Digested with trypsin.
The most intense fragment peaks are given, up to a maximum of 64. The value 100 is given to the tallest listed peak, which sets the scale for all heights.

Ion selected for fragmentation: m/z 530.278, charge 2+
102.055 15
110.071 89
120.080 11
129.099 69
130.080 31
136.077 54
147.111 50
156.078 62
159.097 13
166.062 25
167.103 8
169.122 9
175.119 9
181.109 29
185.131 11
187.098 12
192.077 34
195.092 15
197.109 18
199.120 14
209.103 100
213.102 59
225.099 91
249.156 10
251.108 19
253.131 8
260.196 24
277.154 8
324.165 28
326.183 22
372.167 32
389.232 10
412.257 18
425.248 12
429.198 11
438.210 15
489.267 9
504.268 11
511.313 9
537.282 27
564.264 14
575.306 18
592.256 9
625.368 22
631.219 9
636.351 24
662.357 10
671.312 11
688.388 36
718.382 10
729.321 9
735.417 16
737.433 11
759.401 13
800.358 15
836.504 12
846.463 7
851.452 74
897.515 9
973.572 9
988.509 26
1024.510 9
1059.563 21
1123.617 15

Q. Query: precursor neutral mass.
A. It is 1058.541 Da, since (m/z − 1.00728) × 2 gives that value.

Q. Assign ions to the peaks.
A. y1 +K 147.111 | y2 +L 260.196 | y4 +DE 504.268 | y5 +A 575.306 | y6 +L 688.388 | y7 +Y 851.452 | y8 +H 988.509 | b2 +AH 209.103 | b3 +Y 372.167 | b6 +LAD 671.312 | b7 +E 800.358 | a2 181.109 | int. LADE 429.198 | immonium E 102.055 | immonium H 110.071 | immonium Y 136.077

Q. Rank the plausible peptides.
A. AHYLADELK (0.99)

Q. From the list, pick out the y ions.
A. y1, y2, y4, y5, y6, y7 and y8.

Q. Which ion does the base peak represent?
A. Ion b2 is the peak at m/z 209.103: the first 2 residues (AH), charge 1+.